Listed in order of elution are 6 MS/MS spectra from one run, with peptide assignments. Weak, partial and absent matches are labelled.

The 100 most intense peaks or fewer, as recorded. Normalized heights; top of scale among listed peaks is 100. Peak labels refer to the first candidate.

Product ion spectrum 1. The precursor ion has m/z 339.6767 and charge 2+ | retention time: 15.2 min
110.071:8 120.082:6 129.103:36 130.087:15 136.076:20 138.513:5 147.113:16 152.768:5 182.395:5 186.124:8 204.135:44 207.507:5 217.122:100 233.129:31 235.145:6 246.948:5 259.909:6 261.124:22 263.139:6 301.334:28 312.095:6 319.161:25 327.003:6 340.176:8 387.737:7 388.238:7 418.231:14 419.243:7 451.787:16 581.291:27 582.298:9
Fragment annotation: none made
Suggested sequence: no reliable match
Neutral mass: 677.339 Da

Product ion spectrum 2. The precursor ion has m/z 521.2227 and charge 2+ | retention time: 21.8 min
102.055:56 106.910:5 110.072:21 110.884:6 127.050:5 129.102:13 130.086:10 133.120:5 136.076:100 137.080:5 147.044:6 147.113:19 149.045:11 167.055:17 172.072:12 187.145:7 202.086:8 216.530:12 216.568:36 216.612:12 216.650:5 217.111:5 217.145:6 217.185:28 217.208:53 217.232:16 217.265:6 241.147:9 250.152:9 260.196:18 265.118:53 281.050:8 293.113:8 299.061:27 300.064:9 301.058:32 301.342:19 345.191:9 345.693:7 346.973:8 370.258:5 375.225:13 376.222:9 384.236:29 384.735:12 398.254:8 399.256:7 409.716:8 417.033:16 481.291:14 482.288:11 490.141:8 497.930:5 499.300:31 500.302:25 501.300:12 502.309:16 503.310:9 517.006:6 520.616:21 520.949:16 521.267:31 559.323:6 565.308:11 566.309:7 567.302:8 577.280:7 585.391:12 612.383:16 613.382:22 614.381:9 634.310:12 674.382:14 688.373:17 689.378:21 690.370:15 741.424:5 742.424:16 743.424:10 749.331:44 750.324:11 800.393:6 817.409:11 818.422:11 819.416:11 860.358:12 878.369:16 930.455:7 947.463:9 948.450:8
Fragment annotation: none made
Suggested sequence: no confident match
Neutral mass: 1040.431 Da
A peptide near this m/z would explain some peaks: RQITIEEGEQRAK/3 at m/z 519.95, with y1 147.113, b3 398.254, b4 499.300, y4 502.309, b5 612.383, y6 688.373, b6 741.424

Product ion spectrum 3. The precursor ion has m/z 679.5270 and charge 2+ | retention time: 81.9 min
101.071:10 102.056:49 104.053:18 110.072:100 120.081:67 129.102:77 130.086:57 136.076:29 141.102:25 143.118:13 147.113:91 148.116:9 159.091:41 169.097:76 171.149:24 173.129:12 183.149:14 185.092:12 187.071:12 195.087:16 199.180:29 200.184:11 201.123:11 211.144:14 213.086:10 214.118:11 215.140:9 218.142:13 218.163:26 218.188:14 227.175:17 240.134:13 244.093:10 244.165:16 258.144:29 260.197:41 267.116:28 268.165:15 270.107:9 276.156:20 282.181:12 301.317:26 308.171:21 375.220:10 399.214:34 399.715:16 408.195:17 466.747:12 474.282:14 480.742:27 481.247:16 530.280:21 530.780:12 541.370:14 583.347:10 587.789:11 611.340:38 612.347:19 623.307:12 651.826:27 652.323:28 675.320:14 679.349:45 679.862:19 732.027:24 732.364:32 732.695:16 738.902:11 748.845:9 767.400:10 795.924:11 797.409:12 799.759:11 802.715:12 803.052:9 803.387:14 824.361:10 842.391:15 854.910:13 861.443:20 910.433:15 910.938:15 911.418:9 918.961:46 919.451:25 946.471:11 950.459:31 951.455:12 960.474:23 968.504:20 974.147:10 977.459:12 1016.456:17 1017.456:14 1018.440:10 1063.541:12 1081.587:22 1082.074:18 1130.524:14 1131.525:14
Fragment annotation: none made
Suggested sequence: no reliable match
Neutral mass: 1357.039 Da

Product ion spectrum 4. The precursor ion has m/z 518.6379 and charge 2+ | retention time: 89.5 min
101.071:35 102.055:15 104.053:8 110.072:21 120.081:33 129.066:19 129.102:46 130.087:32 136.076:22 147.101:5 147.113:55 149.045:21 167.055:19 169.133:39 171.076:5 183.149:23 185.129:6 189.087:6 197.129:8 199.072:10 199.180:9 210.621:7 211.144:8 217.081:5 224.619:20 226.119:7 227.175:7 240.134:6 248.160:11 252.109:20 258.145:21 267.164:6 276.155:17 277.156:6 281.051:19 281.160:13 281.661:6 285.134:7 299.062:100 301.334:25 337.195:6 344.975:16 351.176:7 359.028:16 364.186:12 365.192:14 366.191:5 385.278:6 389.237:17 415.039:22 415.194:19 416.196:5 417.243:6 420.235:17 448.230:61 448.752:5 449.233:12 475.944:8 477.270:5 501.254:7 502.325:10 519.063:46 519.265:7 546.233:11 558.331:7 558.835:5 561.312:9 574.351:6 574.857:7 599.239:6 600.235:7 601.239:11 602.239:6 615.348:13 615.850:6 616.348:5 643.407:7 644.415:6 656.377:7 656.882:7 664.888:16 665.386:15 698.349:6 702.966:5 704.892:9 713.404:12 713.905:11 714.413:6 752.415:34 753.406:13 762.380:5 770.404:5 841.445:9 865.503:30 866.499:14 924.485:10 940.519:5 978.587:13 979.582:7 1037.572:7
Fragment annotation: none made
Suggested sequence: unidentified
Neutral mass: 1035.261 Da

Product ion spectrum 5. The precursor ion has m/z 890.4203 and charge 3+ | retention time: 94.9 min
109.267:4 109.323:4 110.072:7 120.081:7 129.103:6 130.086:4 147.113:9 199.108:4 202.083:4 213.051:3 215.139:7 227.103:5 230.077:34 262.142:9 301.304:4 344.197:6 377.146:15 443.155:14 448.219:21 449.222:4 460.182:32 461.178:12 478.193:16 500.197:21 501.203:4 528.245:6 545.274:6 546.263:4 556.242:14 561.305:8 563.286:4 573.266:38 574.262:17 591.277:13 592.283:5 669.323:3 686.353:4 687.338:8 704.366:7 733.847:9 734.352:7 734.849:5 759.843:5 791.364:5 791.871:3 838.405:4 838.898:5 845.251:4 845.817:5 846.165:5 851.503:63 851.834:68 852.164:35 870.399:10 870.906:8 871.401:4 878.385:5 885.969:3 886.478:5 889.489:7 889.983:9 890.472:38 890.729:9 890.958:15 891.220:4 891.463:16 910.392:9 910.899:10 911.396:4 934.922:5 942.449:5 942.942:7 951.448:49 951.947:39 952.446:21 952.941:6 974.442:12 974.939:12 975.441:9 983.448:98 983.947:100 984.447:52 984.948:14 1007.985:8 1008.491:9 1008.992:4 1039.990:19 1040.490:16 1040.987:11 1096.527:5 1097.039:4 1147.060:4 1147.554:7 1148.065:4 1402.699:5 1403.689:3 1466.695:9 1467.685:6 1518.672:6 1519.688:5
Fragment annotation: none made
Suggested sequence: unidentified
Neutral mass: 2668.239 Da

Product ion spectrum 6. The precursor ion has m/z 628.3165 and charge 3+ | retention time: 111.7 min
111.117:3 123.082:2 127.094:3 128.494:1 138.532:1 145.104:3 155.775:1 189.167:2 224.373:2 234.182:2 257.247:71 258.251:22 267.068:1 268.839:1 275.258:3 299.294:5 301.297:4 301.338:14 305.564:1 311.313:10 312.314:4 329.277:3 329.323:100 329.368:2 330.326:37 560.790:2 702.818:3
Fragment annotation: none made
Suggested sequence: no peptide assigned
Neutral mass: 1881.928 Da

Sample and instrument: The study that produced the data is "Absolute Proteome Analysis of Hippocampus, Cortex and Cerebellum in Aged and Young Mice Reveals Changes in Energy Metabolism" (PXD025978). Sample: Mus musculus. Recorded for this sample: strain: C57BL/10J; extract: SDS lysate, MED FASP LysC and trypsin digest. The proteins underwent trypsin digestion. MS instrument: Q Exactive HF | fragmentation: HCD.